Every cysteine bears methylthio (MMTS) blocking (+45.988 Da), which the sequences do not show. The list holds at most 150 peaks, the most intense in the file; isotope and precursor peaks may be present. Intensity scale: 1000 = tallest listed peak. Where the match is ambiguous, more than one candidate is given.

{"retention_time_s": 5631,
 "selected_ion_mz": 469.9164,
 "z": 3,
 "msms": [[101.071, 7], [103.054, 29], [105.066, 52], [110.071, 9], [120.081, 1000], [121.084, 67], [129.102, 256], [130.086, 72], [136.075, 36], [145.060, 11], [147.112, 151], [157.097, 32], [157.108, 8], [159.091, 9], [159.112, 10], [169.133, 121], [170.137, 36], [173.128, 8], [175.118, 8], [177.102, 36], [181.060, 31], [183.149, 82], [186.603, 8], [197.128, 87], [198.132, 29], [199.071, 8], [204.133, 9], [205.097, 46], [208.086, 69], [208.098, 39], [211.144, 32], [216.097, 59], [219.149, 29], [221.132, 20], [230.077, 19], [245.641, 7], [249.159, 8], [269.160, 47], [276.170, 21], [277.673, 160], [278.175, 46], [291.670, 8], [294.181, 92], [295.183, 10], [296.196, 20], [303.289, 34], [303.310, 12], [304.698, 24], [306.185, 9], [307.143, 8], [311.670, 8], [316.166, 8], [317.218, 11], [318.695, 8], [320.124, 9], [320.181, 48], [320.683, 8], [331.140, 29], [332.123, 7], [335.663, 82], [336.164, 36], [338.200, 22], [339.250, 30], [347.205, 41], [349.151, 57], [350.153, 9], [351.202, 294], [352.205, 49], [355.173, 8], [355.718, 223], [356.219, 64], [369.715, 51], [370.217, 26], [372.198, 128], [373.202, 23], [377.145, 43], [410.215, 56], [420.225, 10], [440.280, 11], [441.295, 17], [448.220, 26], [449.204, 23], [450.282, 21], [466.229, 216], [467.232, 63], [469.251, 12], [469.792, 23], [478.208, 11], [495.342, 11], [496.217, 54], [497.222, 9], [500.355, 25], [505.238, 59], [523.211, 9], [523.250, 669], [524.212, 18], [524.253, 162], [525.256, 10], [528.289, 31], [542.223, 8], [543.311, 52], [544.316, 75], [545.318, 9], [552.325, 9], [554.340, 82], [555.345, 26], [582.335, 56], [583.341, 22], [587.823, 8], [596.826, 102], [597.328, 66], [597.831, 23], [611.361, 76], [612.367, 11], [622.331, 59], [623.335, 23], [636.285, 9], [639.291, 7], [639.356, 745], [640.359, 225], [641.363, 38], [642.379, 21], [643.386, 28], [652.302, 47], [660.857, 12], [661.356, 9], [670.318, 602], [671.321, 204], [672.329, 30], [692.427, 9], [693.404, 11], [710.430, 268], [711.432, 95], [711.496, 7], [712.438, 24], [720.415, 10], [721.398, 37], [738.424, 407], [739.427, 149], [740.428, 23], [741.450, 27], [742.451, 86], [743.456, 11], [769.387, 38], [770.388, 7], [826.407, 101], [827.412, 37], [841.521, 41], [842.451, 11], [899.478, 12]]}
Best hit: SQRPIGVFGN[Deamidated]GFK
Confidence: almost certain
PTMs: deamidation on N10; Calculated mass: 1406.7306 Da; Explained intensity: 76%; Observed mass: 1406.727 Da; Stretches of unproven order: P4-I5
Marked peaks: imm F 120.081, b6 639.356, y5 523.250, y6 670.318, b7 738.424, y3 351.202, a7 710.430, y1-H2O 129.102, b6 iso1 640.359, y4 466.229, y6 iso1 671.321, y5 iso1 524.253, y1 147.112, b7 iso1 739.427, b3 372.198, y11 2+ 596.826, y8 826.407, a7 iso1 711.432, y2 294.181, y6 2+ 335.663, a5 554.340, internal-PI-CO 183.149, a6 611.361, y1-NH3 130.086, imm F iso1 121.084, y11 2+ iso1 597.328, y4 iso1 467.232, b2 216.097, b6-NH3 622.331, b5 582.335, b7 2+ 369.715, y3 iso1 352.205, b6 2+ 320.181, internal-FG 205.097, internal-FGN[Deamidated]G 377.145, y7 769.387, b6 iso2 641.363, y8 iso1 827.412, b7-NH3 721.398, y6 2+ iso1 336.164, internal-FG-CO 177.102, internal-GV 157.097, internal-PI 211.144, y6 iso2 672.329, a5 iso1 555.345, b7 2+ iso1 370.217, y4-H2O 448.220, a7 iso2 712.438, b3 iso1 373.202, y11 2+ iso2 597.831, y4-NH3 449.204, b7 iso2 740.428, b6-NH3 iso1 623.335, b5 iso1 583.341, y2-H2O 276.170, internal-GN[Deamidated]G 230.077, y12 2+ 660.857, a6 iso1 612.367, y5 iso2 525.256, b7-H2O 720.415, y2 iso1 295.183, y12 2+ iso1 661.356, internal-FGN[Deamidated] 320.124, b2-NH3 199.071, b6 2+ iso1 320.683, b3 2+ 186.603, b6-NH3 2+ 311.670, b3-NH3 355.173, b5 2+ 291.670, imm Q 101.071, y7 iso1 770.388

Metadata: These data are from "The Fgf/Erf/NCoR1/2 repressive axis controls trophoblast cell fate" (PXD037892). Sample organism: Mus musculus. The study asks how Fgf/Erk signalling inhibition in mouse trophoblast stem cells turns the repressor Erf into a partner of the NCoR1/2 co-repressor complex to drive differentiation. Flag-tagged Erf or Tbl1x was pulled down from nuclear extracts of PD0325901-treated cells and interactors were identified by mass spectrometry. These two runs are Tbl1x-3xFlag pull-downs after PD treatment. Experimental condition: strain: TSGFP trophoblast stem cell line; material: trophoblast stem cells; genotype: Tbl1x-3xFlag overexpression; treatment: PD0325901; dose: 3 µM; extract: anti-FLAG co-immunoprecipitation of nuclear extract, on-bead digest; method: Q Exactive HF. The proteins underwent trypsin digestion. The method of fragmentation was HCD.